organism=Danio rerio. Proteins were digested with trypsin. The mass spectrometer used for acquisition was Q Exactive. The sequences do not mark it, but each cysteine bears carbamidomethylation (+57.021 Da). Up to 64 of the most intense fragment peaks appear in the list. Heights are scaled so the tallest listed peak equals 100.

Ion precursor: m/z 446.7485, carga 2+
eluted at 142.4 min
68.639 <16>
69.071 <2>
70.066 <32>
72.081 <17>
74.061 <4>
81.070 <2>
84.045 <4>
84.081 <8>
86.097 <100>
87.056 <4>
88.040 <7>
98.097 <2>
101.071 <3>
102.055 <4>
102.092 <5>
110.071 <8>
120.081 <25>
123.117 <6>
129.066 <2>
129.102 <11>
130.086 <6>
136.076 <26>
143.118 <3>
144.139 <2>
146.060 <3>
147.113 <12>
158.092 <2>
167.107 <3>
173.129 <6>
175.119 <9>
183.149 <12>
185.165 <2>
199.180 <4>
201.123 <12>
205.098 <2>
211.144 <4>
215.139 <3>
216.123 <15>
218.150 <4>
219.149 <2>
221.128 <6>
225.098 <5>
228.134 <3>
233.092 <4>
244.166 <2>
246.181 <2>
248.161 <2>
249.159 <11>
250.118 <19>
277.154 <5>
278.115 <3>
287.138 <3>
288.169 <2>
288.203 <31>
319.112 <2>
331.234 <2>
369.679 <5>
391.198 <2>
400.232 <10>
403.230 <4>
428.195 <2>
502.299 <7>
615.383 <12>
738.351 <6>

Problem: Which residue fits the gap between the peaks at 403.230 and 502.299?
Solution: Spacing 99.069 -> valine (V), residue mass 99.068.

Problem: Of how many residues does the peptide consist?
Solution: 7 residues.

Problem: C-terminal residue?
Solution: That is arginine (R).

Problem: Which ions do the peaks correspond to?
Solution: 72.081 (imm V), 86.097 (imm L/I), 87.056 (a1+), 88.040 (imm D), 136.076 (imm Y), 158.092 (y1-NH3+), 175.119 (y1+), 249.159 (int YL-CO), 250.118 (a2+), 277.154 (int YL), 278.115 (b2+), 288.203 (y2+), 391.198 (b3+), 403.230 (y3+), 502.299 (y4+), 615.383 (y5+)

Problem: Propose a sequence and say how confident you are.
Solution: NYLVDLR
Assignment confidence: very high

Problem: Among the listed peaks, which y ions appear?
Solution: y1, y2, y3, y4 and y5.

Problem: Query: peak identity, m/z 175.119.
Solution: That peak, m/z 175.119, is y1+: the last residue (R), charge 1+.

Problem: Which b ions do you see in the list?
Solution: b2 and b3.

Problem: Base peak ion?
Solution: The peak at m/z 86.097 comes from imm L/I, that is, the immonium ion of leucine or isoleucine.